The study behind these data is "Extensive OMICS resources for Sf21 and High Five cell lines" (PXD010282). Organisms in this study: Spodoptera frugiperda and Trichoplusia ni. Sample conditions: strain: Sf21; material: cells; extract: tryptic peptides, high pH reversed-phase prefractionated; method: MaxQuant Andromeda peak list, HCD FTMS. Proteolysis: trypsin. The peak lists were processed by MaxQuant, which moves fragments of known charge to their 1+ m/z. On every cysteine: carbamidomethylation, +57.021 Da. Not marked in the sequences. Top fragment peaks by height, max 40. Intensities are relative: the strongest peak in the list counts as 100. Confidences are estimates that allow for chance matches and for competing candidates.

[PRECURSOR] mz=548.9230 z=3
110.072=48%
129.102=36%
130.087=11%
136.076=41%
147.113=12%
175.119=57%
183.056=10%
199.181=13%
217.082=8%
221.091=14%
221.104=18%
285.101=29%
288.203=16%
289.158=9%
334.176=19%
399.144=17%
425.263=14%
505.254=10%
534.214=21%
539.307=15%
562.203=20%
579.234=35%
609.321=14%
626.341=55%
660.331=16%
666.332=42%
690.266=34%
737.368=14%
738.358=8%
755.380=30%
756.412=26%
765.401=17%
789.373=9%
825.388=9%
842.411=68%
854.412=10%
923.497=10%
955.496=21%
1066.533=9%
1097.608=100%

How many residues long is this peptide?
13 residues long.

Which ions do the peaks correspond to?
y1 +R = 175.12, y2 +L = 288.20, y3 +H = 425.26, y4 +N = 539.31, y5 +S = 626.34, y6 +E = 755.38, y7 +S = 842.41, y8 +L = 955.50, b2 +M(ox)H = 285.10, b3 +N = 399.14, b4 +Y = 562.20, b5 +Q = 690.27, y6-H2O = 737.37, y6-NH3 = 738.36, y7-NH3 = 825.39, y9-NH3 = 1066.53, b2-CH4SO = 221.10, a4 = 534.21, internal SE = 217.08, Imm-H = 110.07, Imm-Y = 136.08

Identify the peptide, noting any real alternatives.
M(ox)HNYQLSESNHLR
P(correct): 0.99

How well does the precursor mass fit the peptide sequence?
With a calculated m/z of 548.9231, the error comes to -0.2 ppm.

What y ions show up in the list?
y1, y2, y3, y4, y5, y6, y7 and y8.